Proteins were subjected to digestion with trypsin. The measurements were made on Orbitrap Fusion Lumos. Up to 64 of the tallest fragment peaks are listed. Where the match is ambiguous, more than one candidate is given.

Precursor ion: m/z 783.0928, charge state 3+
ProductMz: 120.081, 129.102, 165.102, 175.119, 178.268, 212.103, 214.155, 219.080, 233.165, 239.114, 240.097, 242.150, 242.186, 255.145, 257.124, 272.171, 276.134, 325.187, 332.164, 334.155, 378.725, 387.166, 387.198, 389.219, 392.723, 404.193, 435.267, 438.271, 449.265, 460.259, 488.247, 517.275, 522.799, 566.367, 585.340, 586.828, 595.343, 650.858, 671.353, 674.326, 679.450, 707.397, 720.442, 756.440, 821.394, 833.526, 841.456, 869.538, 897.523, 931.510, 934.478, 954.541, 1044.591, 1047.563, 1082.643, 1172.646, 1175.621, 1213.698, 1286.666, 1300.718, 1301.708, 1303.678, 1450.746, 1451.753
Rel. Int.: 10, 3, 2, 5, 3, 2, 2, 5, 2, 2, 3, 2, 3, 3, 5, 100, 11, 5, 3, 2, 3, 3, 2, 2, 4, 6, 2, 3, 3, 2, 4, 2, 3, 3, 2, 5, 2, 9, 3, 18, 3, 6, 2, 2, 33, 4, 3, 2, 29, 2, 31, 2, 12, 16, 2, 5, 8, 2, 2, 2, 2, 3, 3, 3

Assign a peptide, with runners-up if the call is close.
{"AM(+15.99)LKPNIIFQQLLFWTDPR": 0.99}

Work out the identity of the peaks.
y1 = 175.119; y2 = 272.171; y3 = 387.198; y4 = 488.247; y5 = 674.326; y6 = 821.394; y7 = 934.478; y8 = 1047.563; y9 = 1175.621; y10 = 1303.678; y11 = 1450.746; b2 = 219.080; b3 = 332.164; b4 = 460.259; b6 = 671.353; b7^2+ = 392.723; b8 = 897.523; b8^2+ = 449.265; b9 = 1044.591; b9^2+ = 522.799; b10 = 1172.646; b10^2+ = 586.828; b11 = 1300.718; b11^2+ = 650.858; b12^2+ = 707.397; y2-NH3 = 255.145; b7-CH4SO = 720.442; b8-CH4SO = 833.526; internal PN = 212.103; internal QL-CO = 214.155; internal QL = 242.150; internal LK = 242.186; internal QQ = 257.124; internal FQ = 276.134; internal PNI = 325.187; internal FW = 334.155; internal M(+15.99)LK = 389.219; internal FQQ = 404.193; internal PNII = 438.271; internal IFQQ = 517.275; internal PNIIF = 585.340; imm(F) = 120.081; y11 M+1 = 1451.753